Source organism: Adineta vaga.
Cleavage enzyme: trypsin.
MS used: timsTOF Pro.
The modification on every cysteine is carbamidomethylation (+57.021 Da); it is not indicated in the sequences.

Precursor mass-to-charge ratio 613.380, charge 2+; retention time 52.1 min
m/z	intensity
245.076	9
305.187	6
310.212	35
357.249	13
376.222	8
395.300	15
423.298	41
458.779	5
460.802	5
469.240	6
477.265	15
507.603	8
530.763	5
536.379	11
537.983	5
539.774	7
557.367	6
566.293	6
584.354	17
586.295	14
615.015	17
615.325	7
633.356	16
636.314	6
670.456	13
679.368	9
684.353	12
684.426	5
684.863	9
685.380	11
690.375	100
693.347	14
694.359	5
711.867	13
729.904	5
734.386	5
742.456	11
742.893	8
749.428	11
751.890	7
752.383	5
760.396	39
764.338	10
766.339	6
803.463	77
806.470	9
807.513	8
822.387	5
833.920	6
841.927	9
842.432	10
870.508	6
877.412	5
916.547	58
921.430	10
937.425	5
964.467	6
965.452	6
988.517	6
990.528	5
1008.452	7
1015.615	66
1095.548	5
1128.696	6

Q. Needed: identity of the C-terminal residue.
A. K, lysine.

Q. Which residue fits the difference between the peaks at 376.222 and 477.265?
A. Taking the difference yields 101.043, in agreement with threonine (T), residue mass 101.048.

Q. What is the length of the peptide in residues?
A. It has 13 residues.

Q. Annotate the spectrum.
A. [(305.187, "y3"), (376.222, "y4"), (477.265, "y5"), (633.356, "y7"), (690.375, "y8"), (803.463, "y9"), (916.547, "y10"), (458.779, "y10++"), (1015.615, "y11"), (1128.696, "y12"), (310.212, "b3"), (423.298, "b4"), (536.379, "b5"), (395.300, "a4")]

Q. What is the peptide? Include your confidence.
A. PIVIIGGVTATGK
Confidence in the match: near certain, 99%
Other possibilities: none close

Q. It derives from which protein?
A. DNA cross-link repair 1A protein (XAT740_LOCUS22796, A0A814V748, Adineta ricciae), residues 557 to 569; it is shared, with other genes numbering 6.